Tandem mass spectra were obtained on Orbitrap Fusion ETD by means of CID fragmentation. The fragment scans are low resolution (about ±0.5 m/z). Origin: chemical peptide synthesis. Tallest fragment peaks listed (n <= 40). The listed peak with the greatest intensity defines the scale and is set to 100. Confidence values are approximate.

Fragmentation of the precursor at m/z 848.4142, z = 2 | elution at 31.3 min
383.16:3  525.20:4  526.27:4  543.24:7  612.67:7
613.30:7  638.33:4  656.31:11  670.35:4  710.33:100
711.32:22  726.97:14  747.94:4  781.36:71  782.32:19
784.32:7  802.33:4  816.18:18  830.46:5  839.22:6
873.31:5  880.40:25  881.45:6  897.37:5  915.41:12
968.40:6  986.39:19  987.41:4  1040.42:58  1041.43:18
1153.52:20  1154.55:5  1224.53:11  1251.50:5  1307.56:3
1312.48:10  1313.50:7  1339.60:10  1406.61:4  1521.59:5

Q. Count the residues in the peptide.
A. 16 amino acid residues.

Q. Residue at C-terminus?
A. R, that is, arginine.

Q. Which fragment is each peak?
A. {"b6-H2O": 525.20, "y4": 526.27, "b6": 543.24, "y5": 613.30, "b7-H2O": 638.33, "b7": 656.31, "y12++": 670.35, "y6": 710.33, "y6 13C": 711.32, "y13++": 726.97, "y7": 781.36, "y7 13C": 782.32, "y14++": 784.32, "b8": 816.18, "y8": 880.40, "y8 13C": 881.45, "b9-H2O": 897.37, "b9": 915.41, "b10-H2O": 968.40, "b10": 986.39, "b10 13C": 987.41, "y9": 1040.42, "y9 13C": 1041.43, "y10": 1153.52, "y10 13C": 1154.55, "y11": 1224.53, "b13": 1307.56, "y12": 1339.60, "b14": 1406.61, "b15": 1521.59}

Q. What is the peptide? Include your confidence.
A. GADIDALC(+57.02)VAPSHVDR (confidence 0.99)

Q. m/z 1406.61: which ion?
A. The peak at m/z 1406.61 is the ion b14, which here means the first 14 residues (GADIDALCVAPSHV), charge 1+.

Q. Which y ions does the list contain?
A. y4, y5, y6, y7, y8, y9, y10, y11, y12, y13 and y14.